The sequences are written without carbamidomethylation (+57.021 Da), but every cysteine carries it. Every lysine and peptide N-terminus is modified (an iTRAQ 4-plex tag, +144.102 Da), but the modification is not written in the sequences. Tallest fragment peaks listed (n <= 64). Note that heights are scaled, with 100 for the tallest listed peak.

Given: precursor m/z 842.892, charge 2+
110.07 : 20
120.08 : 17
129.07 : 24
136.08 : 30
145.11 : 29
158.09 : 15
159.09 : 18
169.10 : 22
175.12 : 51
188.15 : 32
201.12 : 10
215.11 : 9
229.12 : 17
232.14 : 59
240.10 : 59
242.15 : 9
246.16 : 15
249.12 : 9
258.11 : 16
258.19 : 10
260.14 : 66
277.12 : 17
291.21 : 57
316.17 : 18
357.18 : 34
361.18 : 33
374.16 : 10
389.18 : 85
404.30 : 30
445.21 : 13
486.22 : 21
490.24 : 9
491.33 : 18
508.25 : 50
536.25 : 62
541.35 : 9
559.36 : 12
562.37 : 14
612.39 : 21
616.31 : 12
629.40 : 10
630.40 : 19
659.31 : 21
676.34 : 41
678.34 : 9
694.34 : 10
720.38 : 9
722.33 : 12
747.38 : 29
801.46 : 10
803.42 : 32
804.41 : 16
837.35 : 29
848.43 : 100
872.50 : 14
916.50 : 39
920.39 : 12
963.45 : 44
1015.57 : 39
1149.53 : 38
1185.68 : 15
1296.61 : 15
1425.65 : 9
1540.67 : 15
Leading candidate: DEFWDTAPAFEGR (near certain, 99%)
Mods: only the fixed ones; Elemental formula: C74[13C]3H105N18[15N]O24; Explained intensity: 57%; Bonds covered: 11 of 12; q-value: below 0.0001; Residues whose order the peaks leave open: P8-A9
Peak annotations: 120.08 -> immonium F, 145.11 -> whole tag, 158.09 -> y1-NH3+, 159.09 -> immonium W, 169.10 -> int. AP, 175.12 -> y1+, 215.11 -> y2-NH3+, 232.14 -> y2+, 249.12 -> int. EF-CO, 260.14 -> b1+, 277.12 -> int. EF, 316.17 -> int. PAF, 361.18 -> y3+, 389.18 -> b2+, 445.21 -> int. PAFE, 490.24 -> y4-H2O+, 508.25 -> y4+, 536.25 -> b3+, 659.31 -> y6-NH3+, 676.34 -> y6+, 694.34 -> a4+, 722.33 -> b4+, 747.38 -> y7+, 837.35 -> b5+, 848.43 -> y8+, 920.39 -> b6-H2O+, 963.45 -> y9+, 1149.53 -> y10+, 1296.61 -> y11+, 1425.65 -> y12+

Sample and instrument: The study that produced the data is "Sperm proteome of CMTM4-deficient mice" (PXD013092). Species: Mus musculus. Recorded for this sample: material: sperm; itraq mix: Cmtm4 knockout and wild type. Protease used: trypsin. The spectra were recorded on Q Exactive.